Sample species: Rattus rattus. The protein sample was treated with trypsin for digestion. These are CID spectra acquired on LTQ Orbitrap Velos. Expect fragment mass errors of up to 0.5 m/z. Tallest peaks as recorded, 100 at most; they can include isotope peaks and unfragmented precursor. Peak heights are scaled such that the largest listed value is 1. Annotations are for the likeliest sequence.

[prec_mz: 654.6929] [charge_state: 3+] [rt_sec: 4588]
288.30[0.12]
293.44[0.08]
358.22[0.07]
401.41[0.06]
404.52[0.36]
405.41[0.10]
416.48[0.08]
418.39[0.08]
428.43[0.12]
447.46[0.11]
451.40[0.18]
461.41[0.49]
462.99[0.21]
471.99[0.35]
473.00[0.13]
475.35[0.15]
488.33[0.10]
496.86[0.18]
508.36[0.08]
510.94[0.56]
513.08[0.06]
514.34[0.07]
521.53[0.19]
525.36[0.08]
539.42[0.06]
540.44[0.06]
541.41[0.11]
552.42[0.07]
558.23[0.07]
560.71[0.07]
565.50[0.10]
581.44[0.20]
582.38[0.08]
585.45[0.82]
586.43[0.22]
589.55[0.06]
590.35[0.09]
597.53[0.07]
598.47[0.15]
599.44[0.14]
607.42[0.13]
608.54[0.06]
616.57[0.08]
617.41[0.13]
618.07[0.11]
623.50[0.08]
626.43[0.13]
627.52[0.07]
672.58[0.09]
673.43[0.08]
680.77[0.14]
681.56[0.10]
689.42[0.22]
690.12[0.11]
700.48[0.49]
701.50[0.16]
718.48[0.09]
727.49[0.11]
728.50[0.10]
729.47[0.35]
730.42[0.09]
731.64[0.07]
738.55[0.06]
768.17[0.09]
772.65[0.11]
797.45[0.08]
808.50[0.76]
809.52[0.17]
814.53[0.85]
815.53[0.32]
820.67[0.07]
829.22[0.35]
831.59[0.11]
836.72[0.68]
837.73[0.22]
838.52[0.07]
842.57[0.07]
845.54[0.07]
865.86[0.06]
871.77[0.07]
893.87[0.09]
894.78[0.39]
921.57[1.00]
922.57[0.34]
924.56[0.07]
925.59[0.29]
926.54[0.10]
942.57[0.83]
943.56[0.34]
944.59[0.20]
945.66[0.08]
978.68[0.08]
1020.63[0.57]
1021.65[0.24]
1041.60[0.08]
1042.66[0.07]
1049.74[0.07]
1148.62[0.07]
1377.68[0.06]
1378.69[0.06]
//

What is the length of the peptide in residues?
It contains 14 residues.

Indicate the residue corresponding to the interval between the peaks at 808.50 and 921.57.
The difference is 113.07, which corresponds to leucine or isoleucine (L/I), residue mass 113.08.

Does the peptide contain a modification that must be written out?
Yes, namely an iTRAQ 8-plex tag on the N-terminus and dioxidation on W4.

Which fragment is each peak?
  288.30 y2 +LR
  401.41 y3 +L
  488.33 y4 +S
  585.45 y5 +P
  293.44 y5²⁺
  700.48 y6 +D
  814.53 y7 +N
  942.57 y8 +Q
  471.99 y8²⁺
  1041.60 y9 +V
  521.53 y9²⁺
  475.35 b2 +(itraq8)-VA
  590.35 b3 +D
  808.50 b4 +W(diox)
  921.57 b5 +L
  1020.63 b6 +V
  1148.62 b7 +Q
  1377.68 b9 +ND
  689.42 b9²⁺
  894.78 b13²⁺
  797.45 y7-NH3
  924.56 y8-H2O
  925.59 y8-NH3
  462.99 y8-H2O²⁺
  772.65 b11-H2O²⁺
  829.22 b12-H2O²⁺
  447.46 a2
  586.43 y5 iso1
  701.50 y6 iso1
  809.52 b4 iso1
  815.53 y7 iso1
  922.57 b5 iso1
  926.54 y8-NH3 iso1
  943.56 y8 iso1
  1021.65 b6 iso1
  1042.66 y9 iso1
  1378.69 b9 iso1

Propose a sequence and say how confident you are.
(itraq8)-VADW(diox)LVQNDPSLLR (probable)